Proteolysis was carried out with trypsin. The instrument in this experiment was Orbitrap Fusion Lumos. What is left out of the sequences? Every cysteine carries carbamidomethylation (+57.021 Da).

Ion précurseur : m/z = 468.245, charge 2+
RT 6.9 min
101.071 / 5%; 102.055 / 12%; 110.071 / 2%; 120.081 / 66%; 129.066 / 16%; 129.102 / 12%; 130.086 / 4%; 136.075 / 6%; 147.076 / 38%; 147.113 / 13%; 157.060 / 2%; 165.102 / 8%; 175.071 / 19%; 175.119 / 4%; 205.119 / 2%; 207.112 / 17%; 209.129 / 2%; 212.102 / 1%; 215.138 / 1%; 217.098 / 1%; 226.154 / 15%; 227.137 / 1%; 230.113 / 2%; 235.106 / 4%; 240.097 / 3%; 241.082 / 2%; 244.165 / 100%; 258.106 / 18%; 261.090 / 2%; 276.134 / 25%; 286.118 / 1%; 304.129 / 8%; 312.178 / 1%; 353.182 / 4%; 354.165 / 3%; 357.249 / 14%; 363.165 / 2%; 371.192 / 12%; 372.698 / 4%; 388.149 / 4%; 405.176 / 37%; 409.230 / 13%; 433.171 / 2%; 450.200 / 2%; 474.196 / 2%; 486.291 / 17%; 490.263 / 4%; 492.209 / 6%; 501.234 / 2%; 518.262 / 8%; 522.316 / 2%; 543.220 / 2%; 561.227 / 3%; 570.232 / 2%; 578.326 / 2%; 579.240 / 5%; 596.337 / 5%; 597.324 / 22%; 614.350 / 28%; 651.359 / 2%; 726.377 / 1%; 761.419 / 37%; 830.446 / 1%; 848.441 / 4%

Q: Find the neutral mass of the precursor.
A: Multiplying (m/z − 1.00728) by 2 gives a neutral mass of 934.475 Da.

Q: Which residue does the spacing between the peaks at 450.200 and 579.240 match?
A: The two peaks differ by 129.040; this matches glutamate (E), residue mass 129.043.

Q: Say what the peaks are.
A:
147.113	y1 +K
244.165	y2 +P
357.249	y3 +I
486.291	y4 +E
614.350	y5 +Q
761.419	y6 +F
175.071	b2 +SS
450.200	b4 +FQ
579.240	b5 +E
129.102	y1-H2O
130.086	y1-NH3
226.154	y2-H2O
227.137	y2-NH3
596.337	y5-H2O
597.324	y5-NH3
372.698	y6-NH3 2+
830.446	y7-H2O
157.060	b2-H2O
304.129	b3-H2O
433.171	b4-NH3
561.227	b5-H2O
147.076	a2
207.112	internal-SF-CO
217.098	internal-SF-H2O
230.113	internal-QE-CO
235.106	internal-SF
240.097	internal-QE-H2O
258.106	internal-QE
276.134	internal-FQ
353.182	internal-QEI-H2O
363.165	internal-SFQ
371.192	internal-QEI
405.176	internal-FQE
492.209	internal-SFQE
518.262	internal-FQEI
101.071	imm. Q
102.055	imm. E
120.081	imm. F

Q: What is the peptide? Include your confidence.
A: SSFQEIPK
Confidence: firm
Runners-up: -

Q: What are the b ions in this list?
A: b2, b4 and b5.

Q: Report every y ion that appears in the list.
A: y1, y2, y3, y4, y5 and y6.